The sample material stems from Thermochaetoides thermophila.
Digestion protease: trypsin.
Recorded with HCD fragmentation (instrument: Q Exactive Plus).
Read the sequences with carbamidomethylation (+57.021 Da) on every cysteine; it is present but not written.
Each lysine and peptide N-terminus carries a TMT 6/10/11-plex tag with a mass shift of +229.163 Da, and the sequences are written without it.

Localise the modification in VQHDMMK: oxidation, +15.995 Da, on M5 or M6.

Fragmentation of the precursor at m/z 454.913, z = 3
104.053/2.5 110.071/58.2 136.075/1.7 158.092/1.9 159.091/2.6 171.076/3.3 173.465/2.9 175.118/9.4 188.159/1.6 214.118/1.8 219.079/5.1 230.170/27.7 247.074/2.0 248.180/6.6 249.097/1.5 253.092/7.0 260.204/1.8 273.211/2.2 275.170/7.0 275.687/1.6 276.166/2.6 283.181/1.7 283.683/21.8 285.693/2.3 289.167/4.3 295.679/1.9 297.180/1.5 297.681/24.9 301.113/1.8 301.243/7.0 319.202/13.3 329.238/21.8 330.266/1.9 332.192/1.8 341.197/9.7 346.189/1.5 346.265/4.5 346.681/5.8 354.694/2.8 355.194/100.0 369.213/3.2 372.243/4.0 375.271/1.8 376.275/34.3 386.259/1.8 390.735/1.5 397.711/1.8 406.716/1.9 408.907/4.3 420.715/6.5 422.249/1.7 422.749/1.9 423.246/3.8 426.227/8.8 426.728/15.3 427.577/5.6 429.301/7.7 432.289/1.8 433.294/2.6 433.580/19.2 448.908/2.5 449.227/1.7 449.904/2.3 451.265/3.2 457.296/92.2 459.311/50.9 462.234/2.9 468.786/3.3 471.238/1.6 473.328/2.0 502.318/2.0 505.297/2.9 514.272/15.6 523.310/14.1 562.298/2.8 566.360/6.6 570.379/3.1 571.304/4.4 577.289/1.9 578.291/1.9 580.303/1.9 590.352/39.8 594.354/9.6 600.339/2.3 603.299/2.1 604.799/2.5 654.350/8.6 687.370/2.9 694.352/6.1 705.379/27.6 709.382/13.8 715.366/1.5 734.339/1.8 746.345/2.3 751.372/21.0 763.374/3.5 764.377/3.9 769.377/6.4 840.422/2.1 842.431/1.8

M6, not M5, is consistent with b(5)^2+ at 420.715, y(2) at 523.310 and b(5) at 840.422. The peptide is VQHDMM[+15.9949]K, with the modification on M6.

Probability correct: 0.99
Fragment ions: y(1) = 376.28, y(2) = 523.31, y(3) = 654.35, y(4) = 769.38, b(1) = 329.24, b(2) = 457.30, b(3) = 594.35, b(3)^2+ = 297.68, b(4) = 709.38, b(4)^2+ = 355.19, b(5) = 840.42, b(5)^2+ = 420.72, y(2)-64 = 459.31, y(2)-18 = 505.30, y(3)-64 = 590.35, y(4)-64 = 705.38, y(4)-18 = 751.37, y(5)-64 = 842.43, b(3)-17^2+ = 289.17, b(4)-18^2+ = 346.19, b(4)-17^2+ = 346.68, a(1) = 301.24, a(2) = 429.30, a(3) = 566.36, precursor-64^3+ = 433.58, precursor-18^3+ = 448.91, DM-28 internal = 219.08, DM internal = 247.07, HD internal = 253.09, immonium M = 104.05, immonium H = 110.07, intact tag = 230.17